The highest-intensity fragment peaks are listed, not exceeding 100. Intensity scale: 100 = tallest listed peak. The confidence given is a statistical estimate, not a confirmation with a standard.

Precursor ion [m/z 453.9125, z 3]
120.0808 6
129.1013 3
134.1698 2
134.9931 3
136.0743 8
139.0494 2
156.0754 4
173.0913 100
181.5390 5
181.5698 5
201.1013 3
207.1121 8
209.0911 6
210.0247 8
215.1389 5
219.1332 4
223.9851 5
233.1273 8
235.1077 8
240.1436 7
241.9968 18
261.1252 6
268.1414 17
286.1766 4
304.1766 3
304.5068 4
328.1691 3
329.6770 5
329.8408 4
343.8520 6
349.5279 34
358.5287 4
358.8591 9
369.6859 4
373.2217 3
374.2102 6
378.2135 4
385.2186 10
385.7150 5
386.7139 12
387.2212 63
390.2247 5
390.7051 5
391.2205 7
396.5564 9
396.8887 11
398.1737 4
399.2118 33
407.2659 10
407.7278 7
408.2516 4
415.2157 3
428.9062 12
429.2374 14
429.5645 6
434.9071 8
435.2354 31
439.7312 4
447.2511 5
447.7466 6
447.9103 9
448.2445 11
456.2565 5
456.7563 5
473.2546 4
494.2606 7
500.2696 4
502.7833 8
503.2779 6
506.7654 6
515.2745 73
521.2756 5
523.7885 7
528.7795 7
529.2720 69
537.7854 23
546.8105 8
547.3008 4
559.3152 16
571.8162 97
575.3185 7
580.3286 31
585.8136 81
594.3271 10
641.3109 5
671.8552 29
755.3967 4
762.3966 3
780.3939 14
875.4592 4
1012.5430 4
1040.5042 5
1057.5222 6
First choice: (-17.03)-QRFSRRPYLPG (near certain, 98%)
Modified residues: cyclisation to pyroglutamate on the N-terminus
Calculated mass: 1358.7208 Da
Explained intensity: 45%
Bonds covered: 7 of 10
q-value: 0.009
Organism: Homo sapiens
Measured neutral mass: 1358.716 Da
Peak assignments:
173.0913 → y2
286.1766 → y3
546.8105 → y9^2+
268.1414 → b2
415.2157 → b3
329.6770 → b5^2+
407.7278 → b6^2+
456.2565 → b7^2+
537.7854 → b8^2+
594.3271 → b9^2+
641.3109 → b5-NH3
399.2118 → b6-NH3^2+
447.2511 → b7-H2O^2+
447.7466 → b7-NH3^2+
1057.5222 → b8-NH3
528.7795 → b8-H2O^2+
529.2720 → b8-NH3^2+
585.8136 → b9-NH3^2+
240.1436 → a2
387.2212 → a3
447.9103 → p-H2O^3+
448.2445 → p-NH3^3+
207.1121 → FS-CO internal
235.1077 → FS internal
261.1252 → PY internal
304.1766 → RF internal
374.2102 → PYL internal
120.0808 → immonium F
136.0743 → immonium Y
456.7563 → b7^2+ isotope

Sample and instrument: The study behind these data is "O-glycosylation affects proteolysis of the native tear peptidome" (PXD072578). Source species: Homo sapiens. Tear proteins reduced (DTT) and alkylated (IAA), passed through 10 kDa filter; filtrate peptides desalted on Strata-X SPE; nanoLC on Ultimate3000 with Orbitrap Eclipse, HCD-product-dependent ETD/EThcD; Byonic search. Sample conditions: material: tear fluid; extract: endogenous peptides (10 kDa filtrate). These are peptides measured without any protease digest. MS instrument: Orbitrap Eclipse | fragmentation: HCD.